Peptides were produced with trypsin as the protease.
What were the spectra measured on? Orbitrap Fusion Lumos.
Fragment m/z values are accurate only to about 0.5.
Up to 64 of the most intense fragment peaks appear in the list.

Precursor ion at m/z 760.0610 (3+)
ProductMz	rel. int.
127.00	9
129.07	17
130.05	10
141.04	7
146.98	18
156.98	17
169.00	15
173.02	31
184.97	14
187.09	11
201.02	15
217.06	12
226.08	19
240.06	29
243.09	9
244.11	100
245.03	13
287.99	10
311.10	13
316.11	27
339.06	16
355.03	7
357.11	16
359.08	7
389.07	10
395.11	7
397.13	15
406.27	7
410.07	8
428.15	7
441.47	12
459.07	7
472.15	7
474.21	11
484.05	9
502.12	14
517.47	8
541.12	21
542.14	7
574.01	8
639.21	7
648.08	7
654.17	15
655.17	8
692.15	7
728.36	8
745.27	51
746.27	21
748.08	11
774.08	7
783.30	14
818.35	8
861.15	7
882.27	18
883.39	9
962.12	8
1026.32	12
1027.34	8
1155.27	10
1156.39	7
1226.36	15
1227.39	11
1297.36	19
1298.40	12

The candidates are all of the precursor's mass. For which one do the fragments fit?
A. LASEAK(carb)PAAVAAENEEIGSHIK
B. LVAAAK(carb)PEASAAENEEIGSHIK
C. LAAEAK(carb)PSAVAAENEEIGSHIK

A. The number of matched b and y ions is 18 for A, 15 for B and 16 for C.

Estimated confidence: 85%
Matched peaks: 146.98 y1, 156.98 a2, 184.97 b2, 243.09 y2-NH3 or y4²⁺, 244.11 a3, 397.13 y3, 406.27 b8²⁺, 441.47 b9²⁺, 472.15 b5, 484.05 y4, 541.12 y5, 542.14 y5 isotope, 654.17 y6, 655.17 y6 isotope, 748.08 b15²⁺, 783.30 y7, 818.35 y16²⁺, 882.27 b9, 883.39 b9 isotope, 1026.32 y9, 1027.34 y9 isotope, 1155.27 y10, 1156.39 y10 isotope, 1226.36 y11, 1227.39 y11 isotope, 1297.36 y12, 1298.40 y12 isotope